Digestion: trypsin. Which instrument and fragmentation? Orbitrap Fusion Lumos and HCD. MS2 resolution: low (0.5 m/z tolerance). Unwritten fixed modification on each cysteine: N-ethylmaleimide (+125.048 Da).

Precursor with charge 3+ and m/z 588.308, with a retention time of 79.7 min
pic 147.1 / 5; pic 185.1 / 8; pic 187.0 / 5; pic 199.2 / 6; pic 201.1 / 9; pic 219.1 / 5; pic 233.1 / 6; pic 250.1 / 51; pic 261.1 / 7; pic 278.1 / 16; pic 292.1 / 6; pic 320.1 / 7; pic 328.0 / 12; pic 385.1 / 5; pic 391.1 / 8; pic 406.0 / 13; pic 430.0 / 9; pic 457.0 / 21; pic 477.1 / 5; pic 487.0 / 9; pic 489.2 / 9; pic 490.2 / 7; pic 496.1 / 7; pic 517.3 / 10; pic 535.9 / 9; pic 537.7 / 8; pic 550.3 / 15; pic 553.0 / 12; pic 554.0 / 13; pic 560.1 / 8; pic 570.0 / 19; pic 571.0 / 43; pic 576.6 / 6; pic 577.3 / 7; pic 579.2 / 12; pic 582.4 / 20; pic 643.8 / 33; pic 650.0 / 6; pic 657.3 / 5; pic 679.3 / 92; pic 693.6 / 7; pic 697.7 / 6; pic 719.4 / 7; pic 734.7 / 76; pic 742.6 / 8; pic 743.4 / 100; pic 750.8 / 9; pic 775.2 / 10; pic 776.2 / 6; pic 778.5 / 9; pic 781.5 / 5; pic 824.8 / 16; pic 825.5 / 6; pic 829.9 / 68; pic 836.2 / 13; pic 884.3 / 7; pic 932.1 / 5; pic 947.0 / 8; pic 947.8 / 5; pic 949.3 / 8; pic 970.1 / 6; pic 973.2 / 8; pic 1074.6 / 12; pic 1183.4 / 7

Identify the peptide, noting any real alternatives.
1. NYQAIVTHFGDLGSLK | high, 99%

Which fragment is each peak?
147.1 is y1, 517.3 is y5, 836.2 is y8, 487.0 is y9(2+), 643.8 is y12(2+), 430.0 is y12(3+), 679.3 is y13(2+), 743.4 is y14(2+), 824.8 is y15(2+), 550.3 is y15(3+), 278.1 is b2, 406.0 is b3, 477.1 is b4, 261.1 is b2-NH3, 250.1 is a2, 537.7 is y10(2+) or b9(2+), 1074.6 is y10 or b9, 582.4 is prec-H2O(3+)